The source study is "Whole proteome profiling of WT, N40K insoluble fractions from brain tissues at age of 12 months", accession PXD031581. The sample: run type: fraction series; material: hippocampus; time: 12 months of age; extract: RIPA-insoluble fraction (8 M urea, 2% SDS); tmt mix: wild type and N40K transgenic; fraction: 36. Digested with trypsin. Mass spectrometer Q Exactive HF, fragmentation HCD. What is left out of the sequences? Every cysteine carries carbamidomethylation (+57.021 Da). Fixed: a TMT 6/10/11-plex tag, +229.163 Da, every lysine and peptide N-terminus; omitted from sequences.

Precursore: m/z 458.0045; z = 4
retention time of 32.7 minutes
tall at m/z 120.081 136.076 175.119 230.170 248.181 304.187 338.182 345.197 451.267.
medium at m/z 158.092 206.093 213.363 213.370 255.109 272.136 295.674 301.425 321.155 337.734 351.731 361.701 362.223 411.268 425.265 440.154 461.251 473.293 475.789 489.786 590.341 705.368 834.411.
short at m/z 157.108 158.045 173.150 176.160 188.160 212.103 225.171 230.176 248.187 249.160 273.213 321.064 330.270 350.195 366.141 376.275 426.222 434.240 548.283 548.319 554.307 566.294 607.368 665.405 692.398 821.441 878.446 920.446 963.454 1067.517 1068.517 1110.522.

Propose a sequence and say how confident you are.
DKFEEDRIYR
Estimated confidence: 99%

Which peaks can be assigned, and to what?
- 120.081: imm F
- 136.076: imm Y
- 157.108: y1-H2O
- 158.092: y1-NH3
- 175.119: y1
- 230.170: tag ion
- 272.136: int DR
- 295.674: y4-NH3++
- 304.187: y4++
- 321.155: y2-NH3
- 338.182: y2
- 345.197: b1
- 351.731: b2++
- 361.701: y5++
- 425.265: b3++
- 426.222: y6++
- 434.240: y3-NH3
- 451.267: y3
- 489.786: b4++
- 548.283: int DRIY
- 554.307: b5++
- 590.341: y4-NH3
- 607.368: y4
- 705.368: y5-NH3
- 834.411: y6-NH3
- 963.454: y7-NH3
- 1110.522: y8-NH3

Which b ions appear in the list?
b1, b2, b3, b4 and b5.